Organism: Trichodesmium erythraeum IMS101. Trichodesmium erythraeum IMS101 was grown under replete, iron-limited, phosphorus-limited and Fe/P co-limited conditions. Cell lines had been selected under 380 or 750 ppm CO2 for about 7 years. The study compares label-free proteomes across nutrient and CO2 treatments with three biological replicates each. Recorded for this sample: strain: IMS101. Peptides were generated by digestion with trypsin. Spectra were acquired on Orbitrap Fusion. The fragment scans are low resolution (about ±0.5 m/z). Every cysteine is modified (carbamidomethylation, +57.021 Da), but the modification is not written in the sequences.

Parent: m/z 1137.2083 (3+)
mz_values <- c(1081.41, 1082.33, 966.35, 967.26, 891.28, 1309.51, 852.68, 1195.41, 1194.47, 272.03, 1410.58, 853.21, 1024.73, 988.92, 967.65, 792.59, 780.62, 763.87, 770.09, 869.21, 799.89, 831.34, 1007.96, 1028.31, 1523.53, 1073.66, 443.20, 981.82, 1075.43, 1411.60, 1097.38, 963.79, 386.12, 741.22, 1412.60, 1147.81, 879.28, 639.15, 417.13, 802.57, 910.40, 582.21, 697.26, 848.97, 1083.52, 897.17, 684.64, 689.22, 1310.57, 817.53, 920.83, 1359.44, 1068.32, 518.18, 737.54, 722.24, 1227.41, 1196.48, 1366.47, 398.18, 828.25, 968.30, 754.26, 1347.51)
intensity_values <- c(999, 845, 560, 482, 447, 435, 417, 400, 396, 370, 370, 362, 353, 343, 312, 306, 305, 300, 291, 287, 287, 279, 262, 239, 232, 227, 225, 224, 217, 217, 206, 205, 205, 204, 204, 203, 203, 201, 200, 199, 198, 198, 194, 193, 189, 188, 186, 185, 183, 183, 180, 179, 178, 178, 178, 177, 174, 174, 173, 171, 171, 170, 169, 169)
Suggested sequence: AAEYM(ox)THAPNGSINSVGGIITDIN(deam)GFNYVNPR
Confidence in the match: 45%
Close rivals: AAEYM(ox)THAPNGSINSVGGIITDINGFN(deam)YVNPR (35%); AAEYM(ox)THAPNGSINSVGGIITDINGFNYVN(deam)PR (10%)
Precursor neutral mass: 3408.603 Da
Fragment ions, assuming the first:
386.12,y3
966.35,y8
1081.41,y9
1194.47,y10
1309.51,y11
1410.58,y12
1523.53,y13
582.21,b5
891.28,b8
1359.44,b13
737.54,b14++
780.62,b15++
417.13,b4-H2O
272.03,y2 or b3
1082.33,y9 isotope
1310.57,y11 isotope
1411.60,y12 isotope